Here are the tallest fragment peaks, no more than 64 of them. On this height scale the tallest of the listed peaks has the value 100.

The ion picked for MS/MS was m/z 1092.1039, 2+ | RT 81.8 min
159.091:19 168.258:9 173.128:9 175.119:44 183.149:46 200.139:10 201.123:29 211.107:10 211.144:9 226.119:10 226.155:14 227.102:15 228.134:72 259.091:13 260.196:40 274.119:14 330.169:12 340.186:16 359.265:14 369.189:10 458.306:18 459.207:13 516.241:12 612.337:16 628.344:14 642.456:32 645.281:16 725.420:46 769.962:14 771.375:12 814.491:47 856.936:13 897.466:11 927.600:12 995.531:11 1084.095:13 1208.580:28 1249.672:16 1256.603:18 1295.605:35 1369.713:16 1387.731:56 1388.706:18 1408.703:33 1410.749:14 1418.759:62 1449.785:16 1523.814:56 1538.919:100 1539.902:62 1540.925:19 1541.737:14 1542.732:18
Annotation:
- y15, 1538.919
- y8, 814.491
- y2, 260.196
- b13-H2O, 1408.703
- y6, 642.456
- W immonium, 159.091
- b14 iso1, 1542.732
- b11, 1256.603
- b5, 645.281
- int PKDSAL, 612.337
- b12, 1369.713
- y3, 359.265
- b14, 1541.737
- y15^2, 769.962
- b2, 274.119
- int SLEE, 459.207
- b4, 516.241
- y9, 927.600
- b14^2, 771.375
- b3-H2O, 369.189
Match: WSLEEPKDSALIGDLGLVLK 0.90
Molecular formula: C100H163N23O31
Bonds covered: 8 of 19
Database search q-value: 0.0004
Taxon: Dreissena polymorpha

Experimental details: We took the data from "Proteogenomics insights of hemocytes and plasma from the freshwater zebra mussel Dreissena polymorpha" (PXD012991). This one is from Dreissena polymorpha. Enzyme: trypsin. Instrument used: Q Exactive.